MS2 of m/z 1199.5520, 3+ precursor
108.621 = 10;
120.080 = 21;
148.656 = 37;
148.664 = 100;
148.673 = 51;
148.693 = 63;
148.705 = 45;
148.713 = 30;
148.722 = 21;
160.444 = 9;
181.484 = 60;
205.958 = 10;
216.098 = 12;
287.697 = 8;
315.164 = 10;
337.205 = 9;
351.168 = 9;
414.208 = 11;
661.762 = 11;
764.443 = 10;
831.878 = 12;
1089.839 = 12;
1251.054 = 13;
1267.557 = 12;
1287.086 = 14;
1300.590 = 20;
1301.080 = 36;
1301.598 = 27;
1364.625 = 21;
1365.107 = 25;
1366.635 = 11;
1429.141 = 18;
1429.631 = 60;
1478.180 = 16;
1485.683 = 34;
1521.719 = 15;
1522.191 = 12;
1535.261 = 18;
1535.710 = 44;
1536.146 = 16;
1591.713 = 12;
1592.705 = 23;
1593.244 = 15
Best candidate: GGEQEEERFDGMLLAMAQQHEGGVQELVNTFF
Reliability: probable, 90%
Modified residues: none
Elemental formula: C155H234N42O53S2
Calculated monoisotopic mass: 3595.6348 Da
Intensity explained: 17%
Bonds covered: 8 of 31
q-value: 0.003
From protein: Nuclear migration protein nudC (NUDC, Q9Y266)
Residues: 2-33
Taxon: Homo sapiens
Neutral mass: 3595.634 Da
Termini: one end was not made by the enzyme
Assigned peaks: 414.208 [y3 +TFF] | 1591.713 [b14] | 831.878 [b15^2 +A] | 1251.054 [b23^2] | 1300.590 [b24^2 +V] | 1364.625 [b25^2 +Q] | 1429.141 [b26^2 +E] | 1485.683 [b27^2 +L] | 216.098 [a3] | 120.080 [F immonium]

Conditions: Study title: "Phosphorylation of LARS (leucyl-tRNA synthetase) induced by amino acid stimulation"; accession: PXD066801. The sample was taken from Homo sapiens. Protein cleavage by trypsin. The mass spectrometer was Orbitrap Eclipse.